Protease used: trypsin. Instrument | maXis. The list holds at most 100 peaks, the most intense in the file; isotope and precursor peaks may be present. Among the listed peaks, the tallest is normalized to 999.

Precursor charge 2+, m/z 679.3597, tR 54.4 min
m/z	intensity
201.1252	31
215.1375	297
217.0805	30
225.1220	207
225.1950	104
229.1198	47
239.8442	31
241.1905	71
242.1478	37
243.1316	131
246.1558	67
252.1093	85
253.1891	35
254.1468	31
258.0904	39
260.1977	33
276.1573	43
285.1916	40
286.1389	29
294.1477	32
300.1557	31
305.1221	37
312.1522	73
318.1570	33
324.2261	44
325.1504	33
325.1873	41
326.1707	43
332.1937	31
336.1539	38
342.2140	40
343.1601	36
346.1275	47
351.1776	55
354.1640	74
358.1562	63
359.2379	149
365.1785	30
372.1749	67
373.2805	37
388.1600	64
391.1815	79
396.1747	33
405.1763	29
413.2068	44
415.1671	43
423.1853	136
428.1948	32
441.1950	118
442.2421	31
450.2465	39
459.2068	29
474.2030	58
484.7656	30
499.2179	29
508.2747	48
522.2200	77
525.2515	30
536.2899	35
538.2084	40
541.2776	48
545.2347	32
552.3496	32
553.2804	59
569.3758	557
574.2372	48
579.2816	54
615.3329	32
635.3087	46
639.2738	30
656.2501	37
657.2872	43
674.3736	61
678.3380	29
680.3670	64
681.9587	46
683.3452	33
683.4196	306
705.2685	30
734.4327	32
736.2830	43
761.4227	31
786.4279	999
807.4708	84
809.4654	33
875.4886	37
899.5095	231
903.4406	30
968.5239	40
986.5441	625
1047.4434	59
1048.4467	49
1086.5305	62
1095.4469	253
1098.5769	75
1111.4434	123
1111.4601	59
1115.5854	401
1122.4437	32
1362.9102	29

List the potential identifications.
ELESLCNPIIAR (0.99)

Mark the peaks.
215.1375 [a_2], 217.0805 [internal ES], 225.1220 [b_2-H2O], 243.1316 [b_2], 246.1558 [y_2], 324.2261 [internal PII], 325.1873 [internal NPI], 342.2140 [y_6^2+], 354.1640 [b_3-H2O], 359.2379 [y_3], 372.1749 [b_3], 428.1948 [internal LCNP], 441.1950 [b_4-H2O], 459.2068 [b_4], 484.7656 [y_9-H2O^2+], 552.3496 [y_5-NH3], 569.3758 [y_5], 657.2872 [b_6-H2O], 683.4196 [y_6], 786.4279 [y_7], 899.5095 [y_8], 968.5239 [y_9-H2O], 986.5441 [y_9], 1115.5854 [y_10]

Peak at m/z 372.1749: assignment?
m/z 372.1749, ion b_3, the first 3 residues (ELE), charge 1+.

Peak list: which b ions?
b2, b3 and b4.